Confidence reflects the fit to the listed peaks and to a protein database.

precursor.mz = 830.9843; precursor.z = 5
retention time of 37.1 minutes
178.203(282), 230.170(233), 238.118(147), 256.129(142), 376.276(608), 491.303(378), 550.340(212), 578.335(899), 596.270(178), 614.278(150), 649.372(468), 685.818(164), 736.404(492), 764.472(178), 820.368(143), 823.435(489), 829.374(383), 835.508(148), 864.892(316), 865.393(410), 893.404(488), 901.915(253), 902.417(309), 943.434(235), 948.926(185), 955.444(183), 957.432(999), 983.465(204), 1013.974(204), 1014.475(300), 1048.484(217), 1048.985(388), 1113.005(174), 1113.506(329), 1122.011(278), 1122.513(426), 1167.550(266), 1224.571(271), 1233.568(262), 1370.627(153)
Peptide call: (+229.16)-GHTGFSSNSEHGTEAGQISEPGTATGEAGPSC(+57.02)SSASDK(+229.16)
Assignment confidence: fairly high, 90%
Modified residues: a TMT 6/10/11-plex tag on the N-terminus, carbamidomethylation on C32 and a TMT 6/10/11-plex tag on K38
Chemical formula: C163[13C]8H266N48[15N]2O68S
Calculated mass: 4149.8823 Da
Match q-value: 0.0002
Protein match: Protein phosphatase 1G (Ppm1g, Q61074)
Location: 210-247
Species: Mus musculus
Peak identities: 230.170 tag ion | 238.118 internal PGT-H2O | 256.129 internal PGT | 376.276 y1 | 491.303 y2 | 578.335 y3 | 649.372 y4 | 685.818 b11^2 | 736.404 y5 | 820.368 b14-H2O^2 | 823.435 y6 | 829.374 b14^2 | 864.892 b15^2 | 865.393 b15^2 isotope | 893.404 b16^2 | 948.926 b17-NH3^2 | 957.432 b17^2 | 983.465 y7 | 1013.974 b18^2 | 1014.475 b18^2 isotope | 1048.484 b19-H2O^2 | 1048.985 b19-NH3^2 | 1113.005 b20-H2O^2 | 1113.506 b20-NH3^2 | 1122.011 b20^2 | 1122.513 b20^2 isotope | 1167.550 y9 | 1224.571 y10 | 1233.568 b10 | 1370.627 b11

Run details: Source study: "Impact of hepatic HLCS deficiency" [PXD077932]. The biological material was derived from Mus musculus. Recorded for this sample: run type: fraction series; material: liver; genotype: Hlcs floxed; time: 24 h fasted; tmt mix: eGFP-injected control and iCre-injected Hlcs liver knockout; fraction: 24. Proteolytic enzyme: trypsin. Acquired on Orbitrap Fusion Lumos with HCD.